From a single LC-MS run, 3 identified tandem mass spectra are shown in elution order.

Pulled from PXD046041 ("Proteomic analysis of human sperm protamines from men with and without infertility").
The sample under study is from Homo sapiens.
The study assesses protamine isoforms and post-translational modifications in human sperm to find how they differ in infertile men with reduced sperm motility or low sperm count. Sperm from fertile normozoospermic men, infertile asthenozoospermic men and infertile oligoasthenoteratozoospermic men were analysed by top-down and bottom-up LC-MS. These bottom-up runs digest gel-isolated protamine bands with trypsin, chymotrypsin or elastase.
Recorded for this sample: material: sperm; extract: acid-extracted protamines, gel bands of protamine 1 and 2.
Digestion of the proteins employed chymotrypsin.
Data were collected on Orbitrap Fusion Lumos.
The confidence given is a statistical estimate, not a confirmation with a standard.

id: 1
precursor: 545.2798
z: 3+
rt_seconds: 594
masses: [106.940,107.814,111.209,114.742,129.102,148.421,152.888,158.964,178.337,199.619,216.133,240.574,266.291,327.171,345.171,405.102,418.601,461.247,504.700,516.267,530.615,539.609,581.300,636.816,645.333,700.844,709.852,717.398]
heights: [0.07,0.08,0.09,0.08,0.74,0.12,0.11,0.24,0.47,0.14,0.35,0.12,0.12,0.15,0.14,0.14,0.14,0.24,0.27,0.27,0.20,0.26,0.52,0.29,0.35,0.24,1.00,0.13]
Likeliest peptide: SKEQASASGAQKGRTQ, 90%
Peak annotations: 216.133 is b2, 327.171 is b3-H2O, 345.171 is b3, 461.247 is y4, 516.267 is y15³⁺, 539.609 is precursor-NH3³⁺, 581.300 is y12²⁺, 636.816 is y13-NH3²⁺, 645.333 is y13²⁺, 700.844 is y14-H2O²⁺, 709.852 is y14²⁺, 717.398 is y6

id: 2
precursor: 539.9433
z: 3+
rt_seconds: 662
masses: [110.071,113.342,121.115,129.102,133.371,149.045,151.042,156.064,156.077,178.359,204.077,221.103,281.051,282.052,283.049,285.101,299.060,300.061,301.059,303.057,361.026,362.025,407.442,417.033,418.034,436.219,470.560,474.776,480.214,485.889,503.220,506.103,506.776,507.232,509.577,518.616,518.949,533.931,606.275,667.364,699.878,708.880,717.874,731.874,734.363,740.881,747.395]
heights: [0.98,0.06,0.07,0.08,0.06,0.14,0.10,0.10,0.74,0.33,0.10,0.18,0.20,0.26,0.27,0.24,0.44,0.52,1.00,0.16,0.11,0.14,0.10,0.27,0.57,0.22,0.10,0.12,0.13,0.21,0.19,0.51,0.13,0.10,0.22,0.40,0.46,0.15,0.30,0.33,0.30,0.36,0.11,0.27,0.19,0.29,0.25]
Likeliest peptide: HM(ox)IVIHHKGGQAHH, 85%
Peak annotations: 110.071 is imm(H), 156.077 is y1, 221.103 is b2-CH4SO, 285.101 is b2, 436.219 is y8²⁺, 506.776 is b8²⁺, 533.931 is precursor-H2O³⁺, 606.275 is y6, 667.364 is y12²⁺, 708.880 is y13-CH4SO²⁺, 731.874 is b13²⁺, 734.363 is y7, 740.881 is y13²⁺, 747.395 is b6

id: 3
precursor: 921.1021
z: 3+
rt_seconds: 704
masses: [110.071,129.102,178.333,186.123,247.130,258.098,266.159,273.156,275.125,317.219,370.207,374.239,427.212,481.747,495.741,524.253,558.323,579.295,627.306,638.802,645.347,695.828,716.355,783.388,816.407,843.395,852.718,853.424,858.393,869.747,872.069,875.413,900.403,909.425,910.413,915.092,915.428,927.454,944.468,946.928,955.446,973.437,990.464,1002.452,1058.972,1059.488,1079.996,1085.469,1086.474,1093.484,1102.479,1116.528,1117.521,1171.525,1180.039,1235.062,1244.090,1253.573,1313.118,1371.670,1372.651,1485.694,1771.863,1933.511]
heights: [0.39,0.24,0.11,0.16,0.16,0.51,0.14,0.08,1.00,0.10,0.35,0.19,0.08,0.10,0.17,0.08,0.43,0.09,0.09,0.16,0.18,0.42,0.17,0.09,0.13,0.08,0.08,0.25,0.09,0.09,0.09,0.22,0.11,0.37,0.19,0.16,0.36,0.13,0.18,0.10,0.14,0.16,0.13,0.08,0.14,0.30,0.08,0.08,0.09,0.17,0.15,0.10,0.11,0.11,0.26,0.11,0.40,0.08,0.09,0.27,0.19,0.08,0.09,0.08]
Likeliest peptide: HHKGGQAHHGTQNPSQDQGNSPSGKGL, 99%
Peak annotations: 110.071 is imm(H), 186.123 is int KG, 247.130 is a2, 266.159 is int HK, 273.156 is int SGK, 275.125 is b2, 317.219 is y3, 370.207 is int PSGK, 374.239 is y4, 427.212 is b8²⁺, 495.741 is b9²⁺, 524.253 is b10²⁺, 558.323 is y6, 627.306 is b6-H2O, 638.802 is b12²⁺, 645.347 is y7, 695.828 is b13²⁺, 716.355 is b7, 816.407 is y9, 843.395 is b16-NH3²⁺, 853.424 is b8, 875.413 is y26³⁺, 900.403 is b17-H2O²⁺, 909.425 is b17²⁺, 915.092 is precursor-H2O³⁺, 915.428 is precursor-NH3³⁺, 927.454 is y10-NH3, 944.468 is y10, 973.437 is b18²⁺, 990.464 is b9, 1058.972 is b20²⁺, 1059.488 is y11, 1093.484 is b21-H2O²⁺, 1102.479 is b21²⁺, 1171.525 is y24-NH3²⁺, 1180.039 is y24²⁺, 1235.062 is y25-H2O²⁺, 1244.090 is y25²⁺, 1371.670 is y14, 1372.651 is b13-H2O, 1485.694 is y15